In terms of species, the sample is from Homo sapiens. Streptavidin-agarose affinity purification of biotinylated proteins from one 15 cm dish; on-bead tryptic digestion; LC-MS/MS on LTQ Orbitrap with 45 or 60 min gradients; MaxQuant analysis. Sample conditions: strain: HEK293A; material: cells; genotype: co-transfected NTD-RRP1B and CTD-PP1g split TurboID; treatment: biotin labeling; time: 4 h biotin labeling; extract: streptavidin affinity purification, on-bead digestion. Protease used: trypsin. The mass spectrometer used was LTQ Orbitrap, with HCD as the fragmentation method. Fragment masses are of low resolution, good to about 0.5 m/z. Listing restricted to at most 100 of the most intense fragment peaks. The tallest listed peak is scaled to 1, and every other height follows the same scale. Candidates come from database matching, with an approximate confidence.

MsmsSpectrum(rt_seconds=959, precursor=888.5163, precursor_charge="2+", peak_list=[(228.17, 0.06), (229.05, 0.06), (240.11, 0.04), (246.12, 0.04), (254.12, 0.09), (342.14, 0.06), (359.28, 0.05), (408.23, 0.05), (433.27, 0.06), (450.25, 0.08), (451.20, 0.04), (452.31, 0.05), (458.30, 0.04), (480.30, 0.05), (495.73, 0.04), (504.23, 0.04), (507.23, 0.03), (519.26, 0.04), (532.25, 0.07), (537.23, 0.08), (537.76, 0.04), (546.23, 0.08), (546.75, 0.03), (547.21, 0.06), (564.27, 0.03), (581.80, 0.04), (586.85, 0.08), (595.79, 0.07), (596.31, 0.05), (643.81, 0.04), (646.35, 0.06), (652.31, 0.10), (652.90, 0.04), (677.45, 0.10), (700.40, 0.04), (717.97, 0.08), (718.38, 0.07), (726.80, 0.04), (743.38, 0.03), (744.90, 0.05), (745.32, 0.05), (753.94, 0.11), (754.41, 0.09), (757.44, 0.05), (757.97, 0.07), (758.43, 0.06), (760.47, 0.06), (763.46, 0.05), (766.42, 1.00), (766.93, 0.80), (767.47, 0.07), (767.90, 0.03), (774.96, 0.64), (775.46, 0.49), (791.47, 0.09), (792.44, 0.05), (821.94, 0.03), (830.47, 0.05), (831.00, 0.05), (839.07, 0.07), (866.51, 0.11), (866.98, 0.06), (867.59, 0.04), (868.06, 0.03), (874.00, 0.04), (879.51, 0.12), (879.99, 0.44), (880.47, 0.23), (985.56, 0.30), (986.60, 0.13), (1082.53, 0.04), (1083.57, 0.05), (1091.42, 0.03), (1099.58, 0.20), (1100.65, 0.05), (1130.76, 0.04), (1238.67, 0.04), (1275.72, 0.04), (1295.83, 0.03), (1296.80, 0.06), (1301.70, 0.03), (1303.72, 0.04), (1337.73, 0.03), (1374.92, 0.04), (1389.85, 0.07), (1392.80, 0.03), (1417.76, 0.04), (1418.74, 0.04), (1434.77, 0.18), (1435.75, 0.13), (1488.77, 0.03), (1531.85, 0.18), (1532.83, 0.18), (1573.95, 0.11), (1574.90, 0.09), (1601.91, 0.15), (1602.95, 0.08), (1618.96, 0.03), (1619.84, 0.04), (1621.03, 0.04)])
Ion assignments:
y2+ 246.12
y3+ 359.28
y4+ 458.30
y6+ 646.35
y7+ 760.47
y9+ 985.56
y10+ 1099.58
y14++ 774.96
y15++ 839.07
b6+ 677.45
b7+ 791.47
b10+ 1130.76
b13+ 1417.76
b15+ 1601.91
y3-NH3+ 342.14
y7-NH3+ 743.38
y10-NH3+ 1082.53
y11-NH3+ 1238.67
y12-NH3+ 1337.73
y13-NH3+ 1434.77
y14-NH3+ 1531.85
b5-NH3+ 504.23
b12-NH3+ 1301.70
a7+ 763.46
a15+ 1573.95
b14++ or y14-H2O++ 766.42
parent-H2O++ 879.99
parent-NH3++ 880.47
b7+ iso1 792.44
y9+ iso1 986.60
y10+ iso1 1100.65
b13+ iso1 1418.74
y13-NH3+ iso1 1435.75
y14-NH3+ iso1 1532.83
b15+ iso1 1602.95
Rank 1: VKPPVRNPQNSTVLAR, probability 99%
Formula: C77H134N26O22
Explained intensity: 51%
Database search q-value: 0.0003
Neutral mass: 1775.018 Da